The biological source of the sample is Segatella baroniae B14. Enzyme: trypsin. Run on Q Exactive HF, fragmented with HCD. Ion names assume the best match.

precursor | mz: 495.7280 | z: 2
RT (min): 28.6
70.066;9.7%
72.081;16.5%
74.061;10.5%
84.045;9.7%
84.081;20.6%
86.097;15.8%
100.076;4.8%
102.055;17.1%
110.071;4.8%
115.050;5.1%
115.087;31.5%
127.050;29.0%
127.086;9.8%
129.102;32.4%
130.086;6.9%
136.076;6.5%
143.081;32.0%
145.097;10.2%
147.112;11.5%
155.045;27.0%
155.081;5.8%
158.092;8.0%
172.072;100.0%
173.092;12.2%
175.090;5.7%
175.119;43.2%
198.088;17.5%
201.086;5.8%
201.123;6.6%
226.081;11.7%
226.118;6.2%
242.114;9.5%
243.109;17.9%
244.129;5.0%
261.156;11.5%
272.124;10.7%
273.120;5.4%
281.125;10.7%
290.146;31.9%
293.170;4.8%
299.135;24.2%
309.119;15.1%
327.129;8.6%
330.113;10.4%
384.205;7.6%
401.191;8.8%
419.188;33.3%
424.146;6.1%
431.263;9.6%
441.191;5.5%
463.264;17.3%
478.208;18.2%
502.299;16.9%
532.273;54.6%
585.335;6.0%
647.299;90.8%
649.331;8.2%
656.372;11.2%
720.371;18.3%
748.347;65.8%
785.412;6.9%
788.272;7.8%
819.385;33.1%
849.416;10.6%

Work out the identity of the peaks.
- 175.119: y1 +R
- 290.146: y2 +D
- 419.188: y3 +E
- 532.273: y4 +I
- 647.299: y5 +D
- 748.347: y6 +T
- 819.385: y7 +A
- 172.072: b2 +GN
- 243.109: b3 +A
- 158.092: y1-NH3
- 273.120: y2-NH3
- 401.191: y7-H2O++
- 155.045: b2-NH3
- 226.081: b3-NH3
- 327.129: b4-NH3
- 145.097: int. AT-CO
- 155.081: int. AT-H2O
- 173.092: int. AT
- 74.061: imm(T)
- 84.045: imm(E-H2O)
- 86.097: imm(L/I)
- 102.055: imm(E)

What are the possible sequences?
GNATDIEDR
Conf.: very strong, 99%
Next best: none
Apparently also in the isolation window: AAEAM[Oxidation]AGLNK (2+), giving b2 143.081, y1 147.112, y2 261.156, b3 272.124, y4 431.263, y5 502.299, y6 649.331, y7 720.371, y8 849.416